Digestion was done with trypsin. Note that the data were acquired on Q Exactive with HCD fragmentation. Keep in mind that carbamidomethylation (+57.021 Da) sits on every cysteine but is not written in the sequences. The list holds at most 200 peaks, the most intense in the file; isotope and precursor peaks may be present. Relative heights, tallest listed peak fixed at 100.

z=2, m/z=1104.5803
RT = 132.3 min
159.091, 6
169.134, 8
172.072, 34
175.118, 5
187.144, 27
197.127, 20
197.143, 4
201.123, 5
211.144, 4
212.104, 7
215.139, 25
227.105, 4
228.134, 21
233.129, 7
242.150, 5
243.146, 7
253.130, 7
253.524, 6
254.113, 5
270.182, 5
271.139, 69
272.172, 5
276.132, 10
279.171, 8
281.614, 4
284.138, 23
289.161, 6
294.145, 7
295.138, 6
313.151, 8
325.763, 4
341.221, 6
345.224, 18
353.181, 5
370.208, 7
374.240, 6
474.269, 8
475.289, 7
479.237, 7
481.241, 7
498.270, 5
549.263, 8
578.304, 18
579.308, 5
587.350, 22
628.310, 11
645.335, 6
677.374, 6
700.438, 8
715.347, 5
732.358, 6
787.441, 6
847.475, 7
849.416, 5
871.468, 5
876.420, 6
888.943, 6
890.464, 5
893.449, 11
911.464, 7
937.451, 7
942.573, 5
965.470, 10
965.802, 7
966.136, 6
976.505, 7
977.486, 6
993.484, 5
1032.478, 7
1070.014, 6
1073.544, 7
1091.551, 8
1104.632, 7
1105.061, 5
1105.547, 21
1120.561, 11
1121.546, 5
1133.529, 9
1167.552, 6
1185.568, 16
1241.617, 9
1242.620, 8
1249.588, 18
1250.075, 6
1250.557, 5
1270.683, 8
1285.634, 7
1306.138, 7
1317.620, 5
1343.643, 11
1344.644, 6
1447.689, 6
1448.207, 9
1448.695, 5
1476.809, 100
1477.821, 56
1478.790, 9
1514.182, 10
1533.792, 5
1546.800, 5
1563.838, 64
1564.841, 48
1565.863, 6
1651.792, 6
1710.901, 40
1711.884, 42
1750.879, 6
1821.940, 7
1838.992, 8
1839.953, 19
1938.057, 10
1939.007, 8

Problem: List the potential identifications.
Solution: NGVVQFSPSSTYQIILEGIR
Confidence: 0.90

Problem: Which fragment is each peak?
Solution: b2 172.072, y1 175.118, internal-VQ 228.134, internal-QI 242.150, a3 243.146, b3-18 253.130, b3-17 254.113, b3 271.139, internal-QF 276.132, y3 345.224, b4-17 353.181, b4 370.208, y4 474.269, b5-17 481.241, b5 498.270, y5 587.350, b6-17 628.310, b6 645.335, y6 700.438, b7-17 715.347, b7 732.358, y16-17^2 911.464, b12-18 1249.588, b12-17 1250.557, y13 1476.809, y13 isotope 1477.821, y14-17 1546.800, y14 1563.838, y14 isotope 1564.841, y15 1710.901, y16-17 1821.940, y16 1838.992, y17 1938.057

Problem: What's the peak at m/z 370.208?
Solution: m/z 370.208 = b4; the first 4 residues (NGVV), charge 1+.

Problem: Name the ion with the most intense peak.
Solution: The m/z 1476.809 peak is y13, meaning the last 13 residues (PSSTYQIILEGIR), charge 1+.

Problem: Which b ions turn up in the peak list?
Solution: b2, b3, b4, b5, b6 and b7.

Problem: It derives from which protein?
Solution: Uncharacterized protein (NEMVEDRAFT_v1g198667, A7RL30), residues 3631 to 3650.